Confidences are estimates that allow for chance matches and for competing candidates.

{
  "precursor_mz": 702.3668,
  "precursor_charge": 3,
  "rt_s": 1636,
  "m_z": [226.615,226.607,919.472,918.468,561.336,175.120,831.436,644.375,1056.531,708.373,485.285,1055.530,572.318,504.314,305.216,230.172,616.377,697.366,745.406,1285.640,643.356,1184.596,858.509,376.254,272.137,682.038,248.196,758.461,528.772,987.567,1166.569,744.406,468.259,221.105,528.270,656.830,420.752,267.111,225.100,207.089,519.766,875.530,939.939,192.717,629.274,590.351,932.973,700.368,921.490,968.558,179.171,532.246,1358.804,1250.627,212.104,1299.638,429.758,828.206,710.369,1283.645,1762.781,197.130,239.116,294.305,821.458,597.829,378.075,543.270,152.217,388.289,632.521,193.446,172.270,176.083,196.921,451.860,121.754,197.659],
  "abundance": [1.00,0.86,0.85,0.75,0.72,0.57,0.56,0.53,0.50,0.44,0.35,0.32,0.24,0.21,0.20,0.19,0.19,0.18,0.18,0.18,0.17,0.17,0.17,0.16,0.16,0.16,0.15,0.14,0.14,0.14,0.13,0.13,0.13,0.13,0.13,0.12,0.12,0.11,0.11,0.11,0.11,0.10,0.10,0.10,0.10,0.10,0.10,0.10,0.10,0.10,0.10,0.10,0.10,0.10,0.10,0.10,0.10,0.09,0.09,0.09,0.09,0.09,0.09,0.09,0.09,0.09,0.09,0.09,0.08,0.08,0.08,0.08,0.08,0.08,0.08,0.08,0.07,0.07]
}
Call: [+304.2071]-AGAGM[+15.9949]ITQHSSTASPVNR (prob. 99%)
Modified residues: a TMTpro tag on the N-terminus and oxidation on M5 | Elemental formula: C80[13C]7H146N26[15N]2O30S | Calculated mass: 2104.0656 Da | Intensity explained: 47% | Backbone bonds with an ion: 13 of 17 | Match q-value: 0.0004
Peak labels: 175.120 [y1] | 485.285 [y4] | 572.318 [y5] | 643.356 [y6] | 744.406 [y7] | 831.436 [y8] | 918.468 [y9] | 1055.530 [y10] | 528.270 [y10^2] | 376.254 [b1] | 504.314 [b3] | 561.336 [b4] | 708.373 [b5] | 821.458 [b6] | 272.137 [y2-17] | 468.259 [y4-17] | 1166.569 [y11-17] | 644.375 [b5-64] | 858.509 [b7-64] | 305.216 [cleaved tag] | 528.772 [y10^2 M+1] | 919.472 [y9 M+1]

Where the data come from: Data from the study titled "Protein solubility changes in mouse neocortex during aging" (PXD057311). Derived from Mus musculus. Experimental condition: run type: fraction series; material: neocortex; fraction: basic pH fraction 54. Digestion protease: trypsin. The spectra come from Orbitrap Exploris 480, and fragmentation was by HCD.